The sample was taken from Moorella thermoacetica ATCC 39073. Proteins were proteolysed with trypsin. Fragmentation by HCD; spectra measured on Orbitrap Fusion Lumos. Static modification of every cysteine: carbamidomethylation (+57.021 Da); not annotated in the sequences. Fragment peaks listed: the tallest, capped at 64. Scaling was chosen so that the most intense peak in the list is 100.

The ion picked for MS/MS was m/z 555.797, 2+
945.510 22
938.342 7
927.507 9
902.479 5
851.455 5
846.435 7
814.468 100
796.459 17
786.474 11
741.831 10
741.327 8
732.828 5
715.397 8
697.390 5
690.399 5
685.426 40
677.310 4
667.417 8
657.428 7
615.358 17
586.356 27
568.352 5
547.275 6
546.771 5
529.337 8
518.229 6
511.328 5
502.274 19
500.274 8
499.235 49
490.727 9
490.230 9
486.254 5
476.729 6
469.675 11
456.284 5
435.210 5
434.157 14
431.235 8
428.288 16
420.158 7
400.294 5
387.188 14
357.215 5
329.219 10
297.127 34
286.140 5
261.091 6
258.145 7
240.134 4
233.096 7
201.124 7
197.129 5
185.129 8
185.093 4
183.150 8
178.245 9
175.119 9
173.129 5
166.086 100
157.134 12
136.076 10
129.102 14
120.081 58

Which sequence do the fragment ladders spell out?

Neutral mass 1109.579 Da (precursor m/z 555.797, 2+).

Starting from a proton (1.007), the b series reads from the N-terminus:
b ion 329.219: +328.212 = a gap (residues unknown)
b ion 428.288: +99.069 = V
b ion 529.337: +101.049 = T
b ion 586.356: +57.019 = G
b ion 685.426: +99.070 = V
b ion 814.468: +129.042 = E
b ion 945.510: +131.042 = M
Step from the last b ion to MH+ less water: 147.07 = F

From these steps alone: <328.212>VTGVEMF.

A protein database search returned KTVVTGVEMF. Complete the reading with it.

328.212 = KTV (calculated 328.211)
The whole peptide comes to 1109.579 Da, against 1109.579 measured.

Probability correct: 0.99
Annotation: 814.47 -> b8, 166.09 -> y1, 120.08 -> immonium F, 685.43 -> b7, 297.13 -> y2, 586.36 -> b6, 945.51 -> b9, 796.46 -> b8-H2O, 428.29 -> b4, 387.19 -> internal TGVE, 786.47 -> a8, 329.22 -> b3, 927.51 -> b9-H2O, 529.34 -> b5, 667.42 -> b7-H2O, 201.12 -> internal TV, 657.43 -> a7, 258.15 -> internal VTG, 233.10 -> internal EM-CO, 261.09 -> internal EM, 286.14 -> internal GVE, 357.22 -> internal VVTG, 511.33 -> b5-H2O, 568.35 -> b6-H2O, 173.13 -> internal TV-CO, 400.29 -> a4, 240.13 -> internal VTG-H2O